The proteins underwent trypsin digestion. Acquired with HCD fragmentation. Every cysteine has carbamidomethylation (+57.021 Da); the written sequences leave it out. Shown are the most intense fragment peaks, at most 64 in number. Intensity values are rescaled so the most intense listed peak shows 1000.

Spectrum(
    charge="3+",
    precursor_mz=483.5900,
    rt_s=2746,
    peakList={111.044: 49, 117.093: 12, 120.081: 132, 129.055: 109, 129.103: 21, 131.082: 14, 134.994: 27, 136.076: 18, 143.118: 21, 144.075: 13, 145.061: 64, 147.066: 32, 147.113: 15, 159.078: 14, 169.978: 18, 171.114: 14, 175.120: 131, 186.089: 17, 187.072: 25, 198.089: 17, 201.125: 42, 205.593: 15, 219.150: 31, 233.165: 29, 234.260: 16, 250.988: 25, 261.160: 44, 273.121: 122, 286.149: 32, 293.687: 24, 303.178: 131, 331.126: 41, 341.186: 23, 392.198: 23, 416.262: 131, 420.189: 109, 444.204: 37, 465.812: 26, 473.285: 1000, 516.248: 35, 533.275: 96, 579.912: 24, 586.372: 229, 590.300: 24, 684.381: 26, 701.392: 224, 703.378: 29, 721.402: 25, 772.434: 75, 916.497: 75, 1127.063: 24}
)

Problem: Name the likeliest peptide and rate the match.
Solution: SGQFLGSADLGLQR, firm

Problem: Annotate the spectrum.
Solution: 120.08 -> F immonium; 131.08 -> int(SA-CO); 143.12 -> int(LG-CO); 145.06 -> b2; 159.08 -> int(SA); 171.11 -> int(LG); 175.12 -> y1; 186.09 -> int(GQ); 187.07 -> int(AD); 233.17 -> int(FL-CO); 261.16 -> int(FL); 273.12 -> b3; 286.15 -> y2-NH3; 293.69 -> y5²⁺; 303.18 -> y2; 331.13 -> int(GSAD); 416.26 -> y3; 420.19 -> b4; 473.29 -> y4; 516.25 -> b5-NH3; 533.28 -> b5; 586.37 -> y5; 590.30 -> b6; 684.38 -> y6-NH3; 701.39 -> y6; 772.43 -> y7; 916.50 -> y9

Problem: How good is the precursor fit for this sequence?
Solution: The theoretical m/z is 483.5879, which gives an error of +4.3 ppm.

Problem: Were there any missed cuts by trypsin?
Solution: No missed sites.

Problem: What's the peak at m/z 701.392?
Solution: Identity of m/z 701.392: y6 - the last 6 residues (DLGLQR), charge 1+.